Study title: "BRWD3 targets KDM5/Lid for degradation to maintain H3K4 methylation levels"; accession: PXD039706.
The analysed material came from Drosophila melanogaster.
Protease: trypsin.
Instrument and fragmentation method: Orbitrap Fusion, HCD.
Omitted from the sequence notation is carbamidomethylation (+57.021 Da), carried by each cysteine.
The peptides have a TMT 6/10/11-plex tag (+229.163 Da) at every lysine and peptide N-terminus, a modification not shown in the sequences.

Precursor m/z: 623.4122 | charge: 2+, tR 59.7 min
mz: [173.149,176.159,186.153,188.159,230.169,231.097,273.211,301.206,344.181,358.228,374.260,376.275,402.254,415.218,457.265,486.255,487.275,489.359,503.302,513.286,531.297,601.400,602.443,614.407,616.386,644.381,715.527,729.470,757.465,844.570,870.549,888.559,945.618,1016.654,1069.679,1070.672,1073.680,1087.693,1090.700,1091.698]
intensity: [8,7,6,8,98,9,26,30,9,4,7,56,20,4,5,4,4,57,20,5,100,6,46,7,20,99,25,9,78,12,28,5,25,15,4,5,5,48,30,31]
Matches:
1) ATELILK [0.50]
2) ATEIIIK [0.50]
Observed mass: 1244.810 Da
Assigned peaks for the first candidate: 376.275 [y1+] | 489.359 [y2+] | 602.443 [y3+] | 715.527 [y4+] | 844.570 [y5+] | 945.618 [y6+] | 301.206 [b1+] | 402.254 [b2+] | 531.297 [b3+] | 644.381 [b4+] | 757.465 [b5+] | 870.549 [b6+] | 513.286 [b3-H2O+] | 273.211 [a1+] | 374.260 [a2+] | 503.302 [a3+] | 616.386 [a4+] | 729.470 [a5+] | 614.407 [prec-H2O++] | 231.097 [TE internal] | 344.181 [TEL internal] | 457.265 [TELI internal] | 230.169 [whole tag]